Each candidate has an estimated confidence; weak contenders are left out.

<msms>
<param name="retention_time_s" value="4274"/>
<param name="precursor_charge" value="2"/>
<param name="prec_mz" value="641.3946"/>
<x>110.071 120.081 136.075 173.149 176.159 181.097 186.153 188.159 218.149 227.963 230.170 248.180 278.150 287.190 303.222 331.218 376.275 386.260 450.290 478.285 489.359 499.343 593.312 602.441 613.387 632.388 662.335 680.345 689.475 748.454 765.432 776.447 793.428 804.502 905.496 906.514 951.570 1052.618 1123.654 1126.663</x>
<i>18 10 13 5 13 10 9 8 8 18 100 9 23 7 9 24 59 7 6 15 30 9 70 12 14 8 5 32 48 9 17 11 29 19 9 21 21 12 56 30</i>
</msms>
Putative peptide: [TMT6plex]-TFDSLLK[TMT6plex]
Chance of being right: 0.99
Lower-ranked matches: none in contention
Monoisotopic mass: 1280.7746 Da; Bond coverage: 6 of 6; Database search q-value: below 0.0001
Assignments: imm F at 120.08, whole tag at 230.17, a1 at 303.22, b1 at 331.22, y1 at 376.28, a2 at 450.29, b2 at 478.29, y2 at 489.36, b3 at 593.31, y3 at 602.44, parent-H2O^2 at 632.39, b4-H2O at 662.34, b4 at 680.35, y4 at 689.48, a5 at 765.43, b5 at 793.43, y5 at 804.50, b6 at 906.51, y6 at 951.57

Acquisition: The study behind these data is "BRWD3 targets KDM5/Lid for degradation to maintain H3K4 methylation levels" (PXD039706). organism=Drosophila melanogaster. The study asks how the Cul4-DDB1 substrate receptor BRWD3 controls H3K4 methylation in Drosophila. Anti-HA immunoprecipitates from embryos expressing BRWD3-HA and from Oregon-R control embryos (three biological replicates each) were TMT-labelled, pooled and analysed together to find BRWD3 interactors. Sample details: material: embryos; time: 18-24 h after egg laying; extract: anti-HA immunoprecipitation; mixed conditions: BRWD3-HA IP and Oregon-R control IP, 3 replicates each. The peptides come from proteins digested with trypsin. Acquisition details: instrument Orbitrap Fusion, fragmentation HCD.